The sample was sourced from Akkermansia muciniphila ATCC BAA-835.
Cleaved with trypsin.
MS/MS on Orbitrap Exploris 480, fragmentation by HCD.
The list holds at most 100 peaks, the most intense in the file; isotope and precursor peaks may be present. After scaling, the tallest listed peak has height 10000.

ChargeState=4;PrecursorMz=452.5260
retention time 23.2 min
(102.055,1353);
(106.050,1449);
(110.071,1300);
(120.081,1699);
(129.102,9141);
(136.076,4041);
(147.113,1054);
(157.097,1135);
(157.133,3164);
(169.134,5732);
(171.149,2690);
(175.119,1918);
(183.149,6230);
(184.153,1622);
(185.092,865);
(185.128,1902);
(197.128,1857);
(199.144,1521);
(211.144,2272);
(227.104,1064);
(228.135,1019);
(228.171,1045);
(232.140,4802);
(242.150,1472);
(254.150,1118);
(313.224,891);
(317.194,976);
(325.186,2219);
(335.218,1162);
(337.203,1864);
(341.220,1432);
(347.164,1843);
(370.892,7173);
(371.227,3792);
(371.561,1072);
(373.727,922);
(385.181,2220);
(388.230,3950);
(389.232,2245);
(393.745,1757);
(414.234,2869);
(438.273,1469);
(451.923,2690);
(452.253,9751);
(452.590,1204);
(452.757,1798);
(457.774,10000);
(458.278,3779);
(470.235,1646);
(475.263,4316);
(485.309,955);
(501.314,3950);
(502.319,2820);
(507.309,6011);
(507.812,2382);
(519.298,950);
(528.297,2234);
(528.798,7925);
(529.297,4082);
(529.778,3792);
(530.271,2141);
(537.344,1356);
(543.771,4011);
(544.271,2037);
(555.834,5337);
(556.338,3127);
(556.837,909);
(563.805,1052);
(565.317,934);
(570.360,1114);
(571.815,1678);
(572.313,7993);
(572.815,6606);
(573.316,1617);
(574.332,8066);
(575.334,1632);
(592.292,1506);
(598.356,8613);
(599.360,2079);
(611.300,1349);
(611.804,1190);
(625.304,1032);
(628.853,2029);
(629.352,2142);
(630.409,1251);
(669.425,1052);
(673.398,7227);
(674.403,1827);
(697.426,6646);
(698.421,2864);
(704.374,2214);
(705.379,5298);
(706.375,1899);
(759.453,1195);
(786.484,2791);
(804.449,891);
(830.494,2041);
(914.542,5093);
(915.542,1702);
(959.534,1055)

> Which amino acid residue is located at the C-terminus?
Residue: arginine (R).

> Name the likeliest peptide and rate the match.
ALVKGEVPVGAIVVKDGR (confident, 99%)

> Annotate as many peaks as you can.
457.774 y9^2+, 598.356 b6, 574.332 y5, 673.398 y6, 370.892 y11^3+, 697.426 b7, 507.309 y10^2+, 555.834 y11^2+, 914.542 y9, 232.140 y2, 475.263 y4, 371.227 y11^3+ isotope, 458.278 y9^2+ isotope, 157.133 a2, 556.338 y11^2+ isotope, 414.234 int. VKGE, 786.484 y7, 507.812 y10^2+ isotope, 325.186 int. PVGA, 599.360 b6 isotope, 175.119 y1, 185.128 b2, 337.203 y6^2+, 347.164 y3, 674.403 y6 isotope, 393.745 y7^2+, 915.542 y9 isotope, 575.334 y5 isotope, 242.150 int. GAI, 438.273 b9-H2O^2+, 341.220 int. VGAI, 102.055 imm E, 254.150 int. PVG, 570.360 a6, 371.561 y11^3+ 2nd isotope, 669.425 a7, 228.135 int. VGA, 556.837 y11^2+ 2nd isotope

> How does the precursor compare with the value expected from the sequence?
The calculated m/z comes out at 452.5255, for an error of +1.2 ppm.

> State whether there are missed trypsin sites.
2; cleavage was missed after K4 and K15.